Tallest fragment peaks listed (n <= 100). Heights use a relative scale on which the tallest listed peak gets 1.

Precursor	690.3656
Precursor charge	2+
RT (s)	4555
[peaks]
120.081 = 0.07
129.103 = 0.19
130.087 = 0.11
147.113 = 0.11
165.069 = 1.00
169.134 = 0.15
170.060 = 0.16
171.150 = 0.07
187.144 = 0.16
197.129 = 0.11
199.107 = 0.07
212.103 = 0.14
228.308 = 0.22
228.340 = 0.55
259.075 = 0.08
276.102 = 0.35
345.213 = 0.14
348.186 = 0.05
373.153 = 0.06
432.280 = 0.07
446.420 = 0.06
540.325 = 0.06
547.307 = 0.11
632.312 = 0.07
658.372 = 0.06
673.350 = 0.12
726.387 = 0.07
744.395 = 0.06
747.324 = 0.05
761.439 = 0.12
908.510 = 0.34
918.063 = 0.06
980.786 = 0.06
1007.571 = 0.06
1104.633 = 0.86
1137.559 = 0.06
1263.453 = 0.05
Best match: M[Oxidation]QPVFTIDATIK
Estimated confidence: 0.99
Next best: none in contention
Modifications: oxidation on M1 | Molecular formula: C62H102N14O19S | Calculated mass: 1378.7166 Da | Error: +0.0 ppm | Share of listed intensity explained: 45% | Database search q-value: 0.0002 | Protein: Transferrin-binding protein B (tbpB_1, A0AAX2J1G0) | Location: 497-508 | Taxon: Kingella kingae
Ions assigned: 120.081 imm F, 129.103 y1-H2O, 130.087 y1-NH3, 147.113 y1, 212.103 b2-CH4SO, 259.075 b2-NH3, 276.102 b2, 373.153 b3, 432.280 y4, 547.307 y5, 673.350 PVFTID internal, 761.439 y7, 908.510 y8, 1007.571 y9, 1104.633 y10

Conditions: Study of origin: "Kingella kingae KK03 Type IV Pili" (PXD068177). The sample originates from Kingella kingae PYKK081. The sample: strain: KK03; genotype: wild type; material: purified type IV pili; medium: chocolate agar. The protein sample was treated with trypsin for digestion. The instrument was Orbitrap Exploris 480.